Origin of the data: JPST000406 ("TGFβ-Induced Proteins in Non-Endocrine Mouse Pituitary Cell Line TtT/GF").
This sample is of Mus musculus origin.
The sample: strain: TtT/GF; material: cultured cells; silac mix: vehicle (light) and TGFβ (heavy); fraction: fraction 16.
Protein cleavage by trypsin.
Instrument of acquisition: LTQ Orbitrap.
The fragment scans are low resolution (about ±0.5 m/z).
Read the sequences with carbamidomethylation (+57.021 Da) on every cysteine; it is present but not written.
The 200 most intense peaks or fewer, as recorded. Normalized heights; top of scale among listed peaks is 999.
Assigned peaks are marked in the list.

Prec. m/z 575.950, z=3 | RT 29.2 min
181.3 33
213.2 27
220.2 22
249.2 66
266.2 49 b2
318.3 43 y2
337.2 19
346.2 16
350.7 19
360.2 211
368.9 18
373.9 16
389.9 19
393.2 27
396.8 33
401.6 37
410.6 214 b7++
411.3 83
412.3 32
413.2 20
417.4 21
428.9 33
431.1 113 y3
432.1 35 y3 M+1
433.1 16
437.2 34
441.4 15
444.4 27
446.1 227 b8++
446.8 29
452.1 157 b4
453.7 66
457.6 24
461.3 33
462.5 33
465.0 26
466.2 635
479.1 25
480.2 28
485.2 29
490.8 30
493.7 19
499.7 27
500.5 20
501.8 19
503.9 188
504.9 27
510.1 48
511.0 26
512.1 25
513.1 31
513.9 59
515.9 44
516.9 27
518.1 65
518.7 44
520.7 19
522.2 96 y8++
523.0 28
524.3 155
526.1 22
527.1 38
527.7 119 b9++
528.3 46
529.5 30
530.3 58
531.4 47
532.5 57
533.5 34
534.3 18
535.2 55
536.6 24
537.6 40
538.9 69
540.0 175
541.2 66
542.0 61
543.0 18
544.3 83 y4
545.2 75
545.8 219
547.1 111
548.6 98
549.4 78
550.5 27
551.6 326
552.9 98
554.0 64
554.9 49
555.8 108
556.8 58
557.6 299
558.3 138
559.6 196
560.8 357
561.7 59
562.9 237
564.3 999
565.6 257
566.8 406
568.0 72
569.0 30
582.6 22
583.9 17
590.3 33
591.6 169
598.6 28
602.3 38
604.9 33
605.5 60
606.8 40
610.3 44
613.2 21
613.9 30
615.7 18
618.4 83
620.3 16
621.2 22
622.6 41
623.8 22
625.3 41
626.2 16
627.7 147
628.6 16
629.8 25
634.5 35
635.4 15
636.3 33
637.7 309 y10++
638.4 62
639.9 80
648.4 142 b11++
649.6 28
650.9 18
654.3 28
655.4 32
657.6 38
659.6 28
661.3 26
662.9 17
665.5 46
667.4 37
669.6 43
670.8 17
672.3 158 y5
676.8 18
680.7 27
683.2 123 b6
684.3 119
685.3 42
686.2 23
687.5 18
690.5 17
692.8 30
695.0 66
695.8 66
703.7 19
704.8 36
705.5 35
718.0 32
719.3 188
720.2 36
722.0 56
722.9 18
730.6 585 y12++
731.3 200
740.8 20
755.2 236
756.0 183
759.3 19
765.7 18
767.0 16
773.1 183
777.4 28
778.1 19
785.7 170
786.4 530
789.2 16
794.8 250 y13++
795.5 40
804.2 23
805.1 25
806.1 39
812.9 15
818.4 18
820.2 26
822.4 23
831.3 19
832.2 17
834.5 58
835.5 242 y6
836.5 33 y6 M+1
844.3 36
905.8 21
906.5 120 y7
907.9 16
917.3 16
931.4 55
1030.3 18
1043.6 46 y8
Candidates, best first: {"HQADACHAYQIIHR[Label:13C(6)]": "secure, 99%"}
Mods: a heavy SILAC label on R14
Molecular formula: C67[13C]6H110N26O21S
Matched intensity: 20%
Backbone bonds with an ion: 10 of 13
Protein: Legumain (Lgmn, O89017)
Protein's organism: Mus musculus
Precursor neutral mass: 1724.828 Da